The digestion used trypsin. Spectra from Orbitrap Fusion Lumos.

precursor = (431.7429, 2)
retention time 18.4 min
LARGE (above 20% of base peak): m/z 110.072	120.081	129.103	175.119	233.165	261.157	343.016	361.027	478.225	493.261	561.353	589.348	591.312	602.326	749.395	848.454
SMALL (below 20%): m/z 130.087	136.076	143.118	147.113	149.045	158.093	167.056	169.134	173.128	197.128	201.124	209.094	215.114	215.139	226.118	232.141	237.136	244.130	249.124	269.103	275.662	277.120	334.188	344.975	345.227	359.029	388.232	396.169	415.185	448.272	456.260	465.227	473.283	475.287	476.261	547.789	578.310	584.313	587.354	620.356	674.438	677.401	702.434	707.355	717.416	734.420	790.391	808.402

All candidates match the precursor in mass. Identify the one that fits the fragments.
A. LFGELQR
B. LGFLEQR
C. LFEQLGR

Which one? C, LFEQLGR.

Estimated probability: 0.99
Peak assignments: {"y1": 175.119, "y2": 232.141, "y3": 345.227, "y4": 473.283, "y5": 602.326, "y6": 749.395, "b2": 261.157, "y1-NH3": 158.093, "y2-NH3": 215.114, "y4-NH3": 456.260, "y5-H2O": 584.313, "a2": 233.165, "imm F": 120.081}
Probably co-isolated: IPVHMIETINK, 3+, precursor 432.24. Ions: y1 147.113, y4 475.287, b5 578.310, y6 717.416, y7 848.454